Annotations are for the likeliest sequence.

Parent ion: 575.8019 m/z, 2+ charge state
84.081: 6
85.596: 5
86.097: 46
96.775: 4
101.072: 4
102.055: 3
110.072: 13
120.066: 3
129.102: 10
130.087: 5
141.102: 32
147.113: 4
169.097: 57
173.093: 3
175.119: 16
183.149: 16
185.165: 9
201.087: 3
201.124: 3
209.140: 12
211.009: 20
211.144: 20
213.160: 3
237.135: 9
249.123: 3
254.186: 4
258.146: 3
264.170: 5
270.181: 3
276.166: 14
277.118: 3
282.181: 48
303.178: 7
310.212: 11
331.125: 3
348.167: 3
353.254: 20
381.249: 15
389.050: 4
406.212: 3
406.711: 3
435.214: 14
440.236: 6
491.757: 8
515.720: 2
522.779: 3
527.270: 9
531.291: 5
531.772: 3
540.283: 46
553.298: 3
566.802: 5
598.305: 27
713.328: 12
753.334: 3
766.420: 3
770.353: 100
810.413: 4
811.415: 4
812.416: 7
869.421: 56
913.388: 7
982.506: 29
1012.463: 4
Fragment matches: y1 at 175.119 | y2 at 303.178 | y3 at 440.236 | y4 at 527.270 | y5 at 598.305 | y6 at 713.328 | y7 at 770.353 | y8 at 869.421 | y8++ at 435.214 | y9 at 982.506 | y9++ at 491.757 | y10++ at 540.283 | b2 at 169.097 | b3 at 282.181 | b4 at 381.249 | b6 at 553.298 | y6-H2O++ at 348.167 | y7-NH3 at 753.334 | y10-NH3++ at 531.772 | b3-H2O at 264.170 | a2 at 141.102 | a3 at 254.186 | a4 at 353.254 | p-H2O++ at 566.802 | internal PL-CO at 183.149 | internal LV-CO at 185.165 | internal PL at 211.144 | internal LV at 213.160 | internal LVG at 270.181 | internal PLV at 310.212 | internal GDAS at 331.125 | immonium L/I at 86.097 | immonium Q at 101.072 | immonium H at 110.072
Best candidate: APLVGDASHQR
Estimated probability: 99%
Formula: C48H79N17O16
Mass error: +0.2 ppm
Explained intensity: 81%
Backbone bonds with an ion: 10 of 10
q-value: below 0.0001
Order not shown by the fragments: none

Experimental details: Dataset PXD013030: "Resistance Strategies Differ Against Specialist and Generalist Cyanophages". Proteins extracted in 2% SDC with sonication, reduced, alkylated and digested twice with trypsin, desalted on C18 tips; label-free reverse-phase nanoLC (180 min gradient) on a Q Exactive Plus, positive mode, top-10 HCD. The sample: organism: Synechococcus; treatment: cyanophage infection. Proteolysis was carried out with trypsin. MS/MS fragmentation: HCD.